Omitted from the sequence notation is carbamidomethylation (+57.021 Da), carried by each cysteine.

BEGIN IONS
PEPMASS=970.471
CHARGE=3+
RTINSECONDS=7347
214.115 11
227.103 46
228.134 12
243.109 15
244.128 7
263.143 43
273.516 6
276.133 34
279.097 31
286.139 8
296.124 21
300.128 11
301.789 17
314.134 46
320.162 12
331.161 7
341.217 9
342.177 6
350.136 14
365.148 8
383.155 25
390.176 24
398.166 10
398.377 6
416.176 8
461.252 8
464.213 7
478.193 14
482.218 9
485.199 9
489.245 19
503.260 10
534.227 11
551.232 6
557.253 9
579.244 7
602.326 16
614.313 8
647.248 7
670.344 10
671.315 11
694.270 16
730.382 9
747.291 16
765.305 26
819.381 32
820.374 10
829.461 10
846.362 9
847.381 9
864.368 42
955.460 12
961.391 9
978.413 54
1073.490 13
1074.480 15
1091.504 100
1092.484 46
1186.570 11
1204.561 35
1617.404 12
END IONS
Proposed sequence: YDAQTDAVNIIFQNVVQGNPESSVGLM 0.99
Modified residues: none | Observed mass: 2908.391 Da | Peptide ends: one end was not made by the enzyme | Residues whose order the peaks leave open: Y1-D2, F12-N19, P20-V24, L26-M27
Peak annotations: y2 263.143; y3 320.162; y8 819.381; b2 279.097; b3 350.136; b4 478.193; b5 579.244; b6 694.270; b7 765.305; b8 864.368; b9 978.413; b10 1091.504; b11 1204.561; b7-H2O 747.291; b8-H2O 846.362; b9-NH3 961.391; b10-H2O 1073.490; b10-NH3 1074.480; b11-H2O 1186.570; internal-PE 227.103; internal-NI 228.134; internal-QN 243.109; internal-SVG 244.128; internal-FQ 276.133; internal-DAV 286.139; internal-PES-H2O 296.124; internal-QGN 300.128; internal-PES 314.134; internal-SSVG 331.161; internal-NII 341.217; internal-QNV 342.177; internal-FQN 390.176; internal-GNPE 398.166; internal-DAQT 416.176; internal-FQNV 489.245; internal-IFQN 503.260; internal-PESSVG 557.253

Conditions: The biological source of the sample is Sordaria macrospora. Recorded for this sample: strain: R19027 (wild type); genotype: wild type; genome: PRJNA391581; material: mycelium; time: 7 days; medium: BMM liquid medium; method: trypsin digestion, pH 8. Cleaved with trypsin.